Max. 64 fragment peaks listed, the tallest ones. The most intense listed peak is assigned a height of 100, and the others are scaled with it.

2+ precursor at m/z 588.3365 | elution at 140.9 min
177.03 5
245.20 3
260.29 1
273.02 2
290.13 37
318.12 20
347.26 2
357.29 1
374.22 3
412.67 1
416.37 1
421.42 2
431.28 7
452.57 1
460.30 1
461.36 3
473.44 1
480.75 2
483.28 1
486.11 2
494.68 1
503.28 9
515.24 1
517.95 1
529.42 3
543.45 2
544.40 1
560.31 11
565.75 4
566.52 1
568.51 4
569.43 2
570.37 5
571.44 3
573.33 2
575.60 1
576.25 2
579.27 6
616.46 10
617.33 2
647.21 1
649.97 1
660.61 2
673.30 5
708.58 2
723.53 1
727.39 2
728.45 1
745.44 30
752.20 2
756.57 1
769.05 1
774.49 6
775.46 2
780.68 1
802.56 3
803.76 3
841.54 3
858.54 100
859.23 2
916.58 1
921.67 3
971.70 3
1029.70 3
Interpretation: [Carbamidomethyl]-FLIELENLK
Estimated confidence: 70%
Alternative assignments: none close
Precursor neutral mass: 1174.658 Da
Marked peaks:
177.03	a1+
290.13	a2+
318.12	b2+
374.22	y3+
431.28	b3+
503.28	y4+
560.31	b4+
579.27	precursor-H2O++
616.46	y5+
617.33	y5+ iso1
673.30	b5+
745.44	y6+
774.49	a6+
802.56	b6+
841.54	y7-NH3+
858.54	y7+
971.70	y8+
1029.70	b8+

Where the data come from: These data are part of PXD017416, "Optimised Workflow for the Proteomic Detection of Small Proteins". The biological source of the sample is Bacillus subtilis subsp. subtilis str. 168. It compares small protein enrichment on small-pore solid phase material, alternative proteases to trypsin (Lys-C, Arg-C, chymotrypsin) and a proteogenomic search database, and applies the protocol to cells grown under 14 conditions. Sample details: strain: 168 trp+; material: cells; extract: trypsin digest; method: LTQ Orbitrap Elite, CID. Protein cleavage by trypsin. Fragmentation technique: CID. Low-resolution MS/MS; allow 0.5 m/z on fragment masses.